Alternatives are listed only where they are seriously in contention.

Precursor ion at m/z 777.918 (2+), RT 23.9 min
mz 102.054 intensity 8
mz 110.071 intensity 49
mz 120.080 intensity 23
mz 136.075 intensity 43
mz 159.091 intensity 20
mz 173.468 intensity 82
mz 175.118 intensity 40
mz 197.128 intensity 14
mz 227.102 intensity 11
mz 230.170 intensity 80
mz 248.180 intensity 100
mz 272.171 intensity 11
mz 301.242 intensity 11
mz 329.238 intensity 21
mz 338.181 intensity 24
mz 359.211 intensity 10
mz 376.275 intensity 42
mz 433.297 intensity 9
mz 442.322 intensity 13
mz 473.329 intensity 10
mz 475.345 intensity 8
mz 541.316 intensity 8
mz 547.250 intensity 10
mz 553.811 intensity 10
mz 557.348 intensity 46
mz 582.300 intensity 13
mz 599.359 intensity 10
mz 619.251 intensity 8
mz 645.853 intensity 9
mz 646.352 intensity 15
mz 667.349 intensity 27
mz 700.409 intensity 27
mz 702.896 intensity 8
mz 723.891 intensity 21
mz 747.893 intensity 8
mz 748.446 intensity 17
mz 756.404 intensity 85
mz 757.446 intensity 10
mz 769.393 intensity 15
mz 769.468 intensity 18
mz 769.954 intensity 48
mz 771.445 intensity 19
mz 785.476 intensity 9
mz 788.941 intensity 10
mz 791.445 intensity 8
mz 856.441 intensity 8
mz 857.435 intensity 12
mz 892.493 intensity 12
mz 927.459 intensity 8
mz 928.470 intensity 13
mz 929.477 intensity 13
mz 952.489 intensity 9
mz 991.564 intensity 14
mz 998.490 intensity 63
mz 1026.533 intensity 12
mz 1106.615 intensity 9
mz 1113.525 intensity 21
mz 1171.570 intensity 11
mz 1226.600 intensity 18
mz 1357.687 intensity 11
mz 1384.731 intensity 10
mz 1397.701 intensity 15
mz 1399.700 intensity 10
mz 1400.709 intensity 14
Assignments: y1 (175.12) | y2 (338.18) | y7 (927.46) | y8 (998.49) | y9 (1113.53) | y10 (1226.60) | b1 (329.24) | b2 (442.32) | b3 (557.35) | b5 (791.45) | b6 (892.49) | b7 (991.56) | y4-NH3 (547.25) | a1 (301.24) | imm. E (102.05) | imm. Y (136.08) | tag ion (230.17)
Peptide candidates:
- [TMT6plex]-VLN[Deamidated]AYTVPEYR: 99%
PTMs: a TMT 6/10/11-plex tag on the N-terminus and deamidation on N3
Calculated monoisotopic mass: 1553.8292 Da
Bond coverage: 9 of 10
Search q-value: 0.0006
Neutral mass: 1553.821 Da
Residues whose order the peaks leave open: P8-E9

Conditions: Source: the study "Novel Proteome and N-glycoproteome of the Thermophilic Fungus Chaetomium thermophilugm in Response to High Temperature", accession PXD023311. Origin (species): Thermochaetoides thermophila. The sample: strain: CGMCC 3.17990; material: mycelium; medium: CCM medium; time: 3 days growth; temperature: 30, 50 and 55 °C mixed in one TMT set; fraction: 17. The proteins had been digested by trypsin. Note that the data were acquired on Q Exactive Plus with HCD fragmentation.